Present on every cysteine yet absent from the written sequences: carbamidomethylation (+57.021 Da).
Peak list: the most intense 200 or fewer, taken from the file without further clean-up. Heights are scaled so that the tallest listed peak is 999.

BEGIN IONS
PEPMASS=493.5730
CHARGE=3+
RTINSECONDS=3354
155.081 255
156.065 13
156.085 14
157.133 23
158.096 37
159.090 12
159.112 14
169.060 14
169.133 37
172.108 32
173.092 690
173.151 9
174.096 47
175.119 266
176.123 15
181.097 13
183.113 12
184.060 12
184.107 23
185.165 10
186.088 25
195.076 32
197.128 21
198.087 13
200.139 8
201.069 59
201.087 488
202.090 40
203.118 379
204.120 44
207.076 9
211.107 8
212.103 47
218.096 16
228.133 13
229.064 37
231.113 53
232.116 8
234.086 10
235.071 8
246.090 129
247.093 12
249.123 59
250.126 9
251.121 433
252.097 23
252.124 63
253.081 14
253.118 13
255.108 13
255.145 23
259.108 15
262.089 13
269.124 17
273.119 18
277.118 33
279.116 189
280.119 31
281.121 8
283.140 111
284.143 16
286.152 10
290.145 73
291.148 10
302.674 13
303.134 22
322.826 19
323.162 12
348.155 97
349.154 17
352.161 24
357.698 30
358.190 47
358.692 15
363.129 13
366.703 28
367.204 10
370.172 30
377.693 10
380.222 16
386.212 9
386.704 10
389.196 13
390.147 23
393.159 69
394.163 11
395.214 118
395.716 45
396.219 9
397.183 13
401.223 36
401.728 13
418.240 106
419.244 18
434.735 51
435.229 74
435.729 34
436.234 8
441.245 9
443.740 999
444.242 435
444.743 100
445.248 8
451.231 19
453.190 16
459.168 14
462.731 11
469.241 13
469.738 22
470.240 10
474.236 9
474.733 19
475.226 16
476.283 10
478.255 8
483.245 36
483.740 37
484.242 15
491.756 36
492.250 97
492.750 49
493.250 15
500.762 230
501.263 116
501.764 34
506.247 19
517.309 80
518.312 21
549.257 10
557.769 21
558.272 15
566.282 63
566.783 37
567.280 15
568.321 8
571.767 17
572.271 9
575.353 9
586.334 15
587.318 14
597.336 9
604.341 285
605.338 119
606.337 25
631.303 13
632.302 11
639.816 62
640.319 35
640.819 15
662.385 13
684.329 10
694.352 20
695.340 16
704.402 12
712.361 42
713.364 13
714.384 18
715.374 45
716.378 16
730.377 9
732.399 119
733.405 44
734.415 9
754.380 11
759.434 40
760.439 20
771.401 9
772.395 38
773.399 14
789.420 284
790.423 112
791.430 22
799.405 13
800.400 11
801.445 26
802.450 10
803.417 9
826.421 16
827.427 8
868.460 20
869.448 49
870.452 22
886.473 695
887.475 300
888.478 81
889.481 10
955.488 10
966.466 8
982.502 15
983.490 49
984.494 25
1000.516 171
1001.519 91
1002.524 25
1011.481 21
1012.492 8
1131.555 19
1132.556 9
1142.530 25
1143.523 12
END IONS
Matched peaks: {"175.119": "y(1)", "290.145": "y(2)", "418.240": "y(3)", "517.309": "y(4)", "604.341": "y(5)", "302.674": "y(5)++", "732.399": "y(6)", "366.703": "y(6)++", "789.420": "y(7)", "395.214": "y(7)++", "886.473": "y(8)", "443.740": "y(8)++", "1000.516": "y(9)", "500.762": "y(9)++", "1131.555": "y(10)", "566.282": "y(10)++", "639.816": "y(11)++", "201.087": "b(2)", "348.155": "b(3)", "273.119": "y(2)-NH3", "586.334": "y(5)-H2O", "587.318": "y(5)-NH3", "714.384": "y(6)-H2O", "715.374": "y(6)-NH3", "357.698": "y(6)-H2O++", "358.190": "y(6)-NH3++", "772.395": "y(7)-NH3", "386.212": "y(7)-H2O++", "386.704": "y(7)-NH3++", "868.460": "y(8)-H2O", "869.448": "y(8)-NH3", "434.735": "y(8)-H2O++", "435.229": "y(8)-NH3++", "982.502": "y(9)-H2O", "983.490": "y(9)-NH3", "491.756": "y(9)-H2O++", "557.769": "y(10)-NH3++", "631.303": "y(11)-NH3++", "173.092": "a(2)", "155.081": "internal PG", "184.107": "internal NP-CO", "186.088": "internal GQ", "212.103": "internal NP", "218.096": "internal MN-CO", "246.090": "internal MN", "249.123": "internal EF-CO", "251.121": "internal FM-CO", "259.108": "internal EF-H2O", "269.124": "internal NPG", "277.118": "internal EF", "279.116": "internal FM", "283.140": "internal PGQ", "370.172": "internal PGQS", "393.159": "internal FMN", "397.183": "internal NPGQ", "469.241": "internal PGQSV", "597.336": "internal PGQSVK", "156.085": "internal PG M+1", "174.096": "a(2) M+1", "176.123": "y(1) M+1", "202.090": "b(2) M+1", "247.093": "internal MN M+1", "250.126": "internal EF-CO M+1", "252.124": "internal FM-CO M+1", "280.119": "internal FM M+1", "281.121": "internal FM M+2", "284.143": "internal PGQ M+1", "291.148": "y(2) M+1", "358.692": "y(6)-NH3++ M+1", "367.204": "y(6)++ M+1", "394.163": "internal FMN M+1", "395.716": "y(7)++ M+1", "396.219": "y(7)++ M+2", "419.244": "y(3) M+1", "435.729": "y(8)-NH3++ M+1", "436.234": "y(8)-NH3++ M+2", "444.242": "y(8)++ M+1", "444.743": "y(8)++ M+2", "445.248": "y(8)++ M+3", "501.263": "y(9)++ M+1", "501.764": "y(9)++ M+2", "518.312": "y(4) M+1", "558.272": "y(10)-NH3++ M+1", "566.783": "y(10)++ M+1", "567.280": "y(10)++ M+2", "640.319": "y(11)++ M+1", "640.819": "y(11)++ M+2", "716.378": "y(6)-NH3 M+1", "733.405": "y(6) M+1", "734.415": "y(6) M+2", "773.399": "y(7)-NH3 M+1", "790.423": "y(7) M+1", "791.430": "y(7) M+2", "870.452": "y(8)-NH3 M+1", "887.475": "y(8) M+1", "888.478": "y(8) M+2", "889.481": "y(8) M+3", "984.494": "y(9)-NH3 M+1", "1001.519": "y(9) M+1", "1002.524": "y(9) M+2", "1132.556": "y(10) M+1"}
Peptide call: AEFMNPGQSVKDR
Confidence: very strong
Also possible: none
Modified residues: none
Chemical formula: C62H99N19O21S
Bonds covered: 11 of 12
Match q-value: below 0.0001
From protein: Pyridoxal-phosphate dependent enzyme (SPO1921, Q5LS49)
Protein's organism: Ruegeria pomeroyi

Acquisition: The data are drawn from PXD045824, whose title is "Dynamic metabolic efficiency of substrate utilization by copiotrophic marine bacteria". The study's record names Alteromonas macleodii and Ruegeria pomeroyi DSS-3. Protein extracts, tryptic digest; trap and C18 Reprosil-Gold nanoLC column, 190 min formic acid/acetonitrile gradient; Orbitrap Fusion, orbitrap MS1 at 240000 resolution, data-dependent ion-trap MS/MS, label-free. Experimental condition: strain: DSS-3; material: cells; medium: acetate. Peptides were generated by digestion with trypsin. Data were collected on Orbitrap Fusion.